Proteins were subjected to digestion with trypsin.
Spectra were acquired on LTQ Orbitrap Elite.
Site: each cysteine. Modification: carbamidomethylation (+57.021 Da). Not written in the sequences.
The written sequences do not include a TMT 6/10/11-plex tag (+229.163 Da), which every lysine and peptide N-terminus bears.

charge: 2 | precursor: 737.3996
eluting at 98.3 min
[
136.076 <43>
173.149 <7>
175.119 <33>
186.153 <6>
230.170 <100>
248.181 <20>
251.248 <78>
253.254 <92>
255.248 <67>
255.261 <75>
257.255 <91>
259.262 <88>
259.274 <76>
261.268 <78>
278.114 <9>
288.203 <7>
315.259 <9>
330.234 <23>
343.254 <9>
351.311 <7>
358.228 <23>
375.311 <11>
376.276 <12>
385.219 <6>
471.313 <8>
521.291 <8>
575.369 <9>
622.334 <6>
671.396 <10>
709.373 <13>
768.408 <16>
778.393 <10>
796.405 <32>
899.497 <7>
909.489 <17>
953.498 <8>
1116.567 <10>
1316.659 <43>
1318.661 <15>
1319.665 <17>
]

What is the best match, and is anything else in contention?
QYTSSIYNIR [99%]

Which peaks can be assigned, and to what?
mz,ion
136.076,imm Y
175.119,y1
230.170,whole tag
288.203,y2
330.234,a1
358.228,b1
385.219,y3-NH3
521.291,b2
622.334,b3
709.373,b4
768.408,a5
778.393,b5-H2O
796.405,b5
909.489,b6
953.498,y8
1116.567,y9

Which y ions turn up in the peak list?
y1, y2, y8 and y9.

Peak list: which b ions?
b1, b2, b3, b4, b5 and b6.